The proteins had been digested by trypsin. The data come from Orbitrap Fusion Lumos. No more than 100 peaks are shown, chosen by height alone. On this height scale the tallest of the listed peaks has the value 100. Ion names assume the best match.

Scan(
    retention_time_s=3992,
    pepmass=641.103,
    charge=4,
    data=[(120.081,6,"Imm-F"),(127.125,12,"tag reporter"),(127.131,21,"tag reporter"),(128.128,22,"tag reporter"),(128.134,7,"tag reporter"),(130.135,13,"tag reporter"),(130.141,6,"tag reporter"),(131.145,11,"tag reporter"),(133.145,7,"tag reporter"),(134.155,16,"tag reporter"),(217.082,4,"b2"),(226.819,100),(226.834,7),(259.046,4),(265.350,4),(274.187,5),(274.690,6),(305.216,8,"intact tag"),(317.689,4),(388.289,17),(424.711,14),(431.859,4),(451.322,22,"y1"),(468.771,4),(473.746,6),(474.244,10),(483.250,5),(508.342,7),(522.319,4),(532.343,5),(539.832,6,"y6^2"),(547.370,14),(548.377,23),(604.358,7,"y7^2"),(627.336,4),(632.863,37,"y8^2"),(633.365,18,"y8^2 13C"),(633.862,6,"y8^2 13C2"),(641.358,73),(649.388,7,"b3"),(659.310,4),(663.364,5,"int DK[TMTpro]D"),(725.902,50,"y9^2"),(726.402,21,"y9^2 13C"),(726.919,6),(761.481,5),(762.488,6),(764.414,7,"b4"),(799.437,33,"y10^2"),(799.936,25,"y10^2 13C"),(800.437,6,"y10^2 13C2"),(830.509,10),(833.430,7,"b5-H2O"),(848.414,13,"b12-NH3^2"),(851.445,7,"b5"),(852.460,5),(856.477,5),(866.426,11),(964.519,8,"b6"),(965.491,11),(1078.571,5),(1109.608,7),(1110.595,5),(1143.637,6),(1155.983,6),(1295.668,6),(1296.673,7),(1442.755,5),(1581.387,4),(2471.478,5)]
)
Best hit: TDK[TMTpro]DSLFWGEQTIERK[TMTpro], 99%
Share of listed intensity explained: 49% | Bond coverage: 10 of 15 | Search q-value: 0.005 | Neutral mass: 2560.383 Da | Order not fixed by the main ion series: T1-D2, Q11-R15